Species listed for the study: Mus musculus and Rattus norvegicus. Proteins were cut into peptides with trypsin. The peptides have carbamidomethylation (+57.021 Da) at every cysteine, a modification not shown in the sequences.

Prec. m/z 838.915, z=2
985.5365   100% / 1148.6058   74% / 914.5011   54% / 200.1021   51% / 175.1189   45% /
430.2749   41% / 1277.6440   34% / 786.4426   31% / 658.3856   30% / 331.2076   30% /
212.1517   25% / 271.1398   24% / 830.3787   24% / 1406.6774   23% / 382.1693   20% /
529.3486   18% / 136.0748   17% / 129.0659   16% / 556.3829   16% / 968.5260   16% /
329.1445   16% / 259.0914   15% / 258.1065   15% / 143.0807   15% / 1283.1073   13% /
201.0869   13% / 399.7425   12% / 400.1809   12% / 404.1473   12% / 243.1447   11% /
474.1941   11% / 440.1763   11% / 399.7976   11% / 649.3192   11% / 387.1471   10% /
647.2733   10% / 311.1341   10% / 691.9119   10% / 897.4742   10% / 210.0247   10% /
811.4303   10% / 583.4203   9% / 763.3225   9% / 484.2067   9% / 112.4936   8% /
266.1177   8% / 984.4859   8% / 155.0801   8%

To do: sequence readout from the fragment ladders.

In neutral form, the 2+ precursor at m/z 838.915 has a mass of 1675.815 Da.

Take water plus a proton (19.018) as the start and read the y series from the C-terminus:
y1 175.1189: +156.1011 = R
y? 331.2076: +156.0887 = possibly R, or G + V (order not shown)
y? 430.2749: +99.0673 = V
y? 529.3486: +99.0737 = V
y? 658.3856: +129.0370 = E
y? 786.4426: +128.0570 = Q
y? 914.5011: +128.0585 = Q
y? 985.5365: +71.0354 = A
y? 1148.6058: +163.0693 = Y
y? 1277.6440: +129.0382 = E
y? 1406.6774: +129.0334 = E
Final y -> MH+: 270.15 = possibly N + R (order not shown)

We read the b series from the N-terminus, starting from a proton (1.007):
b2 143.0807: +142.0734 = possibly A + A
b3 200.1021: +57.0214 = G
b4 271.1398: +71.0377 = A
b5 400.1809: +129.0411 = E
b? 763.3225: +363.1416 = an unread stretch

Putting the steps together: {142.0734}GAEEYAQQEVV{156.0887}R. This is not a full sequence.

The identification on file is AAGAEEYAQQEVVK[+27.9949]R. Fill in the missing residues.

142.0734 Da is AA, whose residues add up to 142.074.
156.0887 Da is K[+27.9949], whose residues add up to 156.090.
The peptide's calculated mass is 1675.817 Da.

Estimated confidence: 90%
Labelled peaks: 129.07 is internal AG | 136.07 is immonium Y | 143.08 is b2+ | 175.12 is y1+ | 200.10 is b3+ | 201.09 is internal AE | 243.14 is a4+ | 258.11 is internal QE | 259.09 is internal EE | 271.14 is b4+ | 329.14 is internal AGAE | 331.21 is y2+ | 382.17 is b5-H2O+ | 387.15 is internal GAEE | 400.18 is b5+ | 430.27 is y3+ | 529.35 is y4+ | 658.39 is y5+ | 763.32 is b8+ | 786.44 is y6+ | 897.47 is y7-NH3+ | 914.50 is y7+ | 985.54 is y8+ | 1148.61 is y9+ | 1277.64 is y10+ | 1406.68 is y11+